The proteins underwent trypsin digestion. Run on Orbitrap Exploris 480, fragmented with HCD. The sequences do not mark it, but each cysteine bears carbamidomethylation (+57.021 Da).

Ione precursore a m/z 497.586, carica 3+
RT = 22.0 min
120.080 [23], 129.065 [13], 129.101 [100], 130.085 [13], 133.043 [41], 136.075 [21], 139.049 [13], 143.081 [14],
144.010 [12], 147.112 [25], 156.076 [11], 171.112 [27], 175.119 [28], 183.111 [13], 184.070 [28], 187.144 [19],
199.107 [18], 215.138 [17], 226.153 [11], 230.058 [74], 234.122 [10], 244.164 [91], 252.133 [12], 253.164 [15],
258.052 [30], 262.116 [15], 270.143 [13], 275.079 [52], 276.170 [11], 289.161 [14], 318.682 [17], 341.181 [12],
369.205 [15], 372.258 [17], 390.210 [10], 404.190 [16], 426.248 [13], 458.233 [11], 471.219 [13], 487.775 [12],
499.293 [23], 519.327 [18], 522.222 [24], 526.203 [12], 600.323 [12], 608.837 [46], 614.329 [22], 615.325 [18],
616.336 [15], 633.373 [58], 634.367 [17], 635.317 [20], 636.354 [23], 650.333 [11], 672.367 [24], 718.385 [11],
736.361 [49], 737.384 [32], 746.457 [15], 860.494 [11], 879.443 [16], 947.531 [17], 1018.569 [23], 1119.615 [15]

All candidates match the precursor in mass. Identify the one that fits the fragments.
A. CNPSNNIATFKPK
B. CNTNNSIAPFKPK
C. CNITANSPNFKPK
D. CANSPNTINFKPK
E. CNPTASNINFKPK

Selected: E, CNPTASNINFKPK. Totals of matched b and y ions: 7 for A, 6 for B, 7 for C, 6 for D and 12 for E.

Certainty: confident, 99%
Assignments:
120.08	Imm-F
129.10	y1-H2O+
130.09	y1-NH3+
133.04	a1+
147.11	y1+
226.15	y2-H2O+
244.16	y2+
252.13	int PTA-H2O
258.05	b2-NH3+
270.14	int PTA
275.08	b2+
372.26	y3+
390.21	int NFK
471.22	int PTASN
519.33	y4+
526.20	b5-H2O+
600.32	y11-NH3++
608.84	y11++
616.34	y5-NH3+
633.37	y5+
746.46	y6+
860.49	y7+
947.53	y8+
1018.57	y9+
1119.62	y10+